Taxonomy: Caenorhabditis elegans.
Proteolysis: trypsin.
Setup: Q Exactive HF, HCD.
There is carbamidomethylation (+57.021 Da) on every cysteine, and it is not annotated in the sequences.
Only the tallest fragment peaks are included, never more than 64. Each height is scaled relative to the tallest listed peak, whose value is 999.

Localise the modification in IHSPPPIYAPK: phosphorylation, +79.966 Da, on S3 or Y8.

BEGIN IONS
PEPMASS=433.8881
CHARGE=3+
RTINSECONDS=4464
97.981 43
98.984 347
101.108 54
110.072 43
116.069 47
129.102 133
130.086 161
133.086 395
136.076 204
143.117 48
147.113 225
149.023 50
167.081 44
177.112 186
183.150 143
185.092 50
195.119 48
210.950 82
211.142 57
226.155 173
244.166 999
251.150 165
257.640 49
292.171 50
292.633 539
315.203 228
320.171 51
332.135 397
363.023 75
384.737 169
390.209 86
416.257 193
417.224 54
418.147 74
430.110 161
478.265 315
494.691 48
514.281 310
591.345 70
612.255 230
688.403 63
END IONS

The modification sits at S3, so the peptide is IHS(ph)PPPIYAPK. Supporting ion data: b3 at 418.147, y4 at 478.265 and b5 at 612.255. Fit: S3, not Y8.

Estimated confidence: 99%
Peak identities: K immonium at 101.108; H immonium at 110.072; y1-18 at 129.102; y1-17 at 130.086; Y immonium at 136.076; y1 at 147.113; PI-28 internal at 183.150; PI internal at 211.142; y2-18 at 226.155; y2 at 244.166; b2 at 251.150; b5-98^2 at 257.640; y3 at 315.203; b3-98 at 320.171; b4-98 at 417.224; b3 at 418.147; y4 at 478.265; b5-98 at 514.281; y5 at 591.345; b5 at 612.255; y6 at 688.403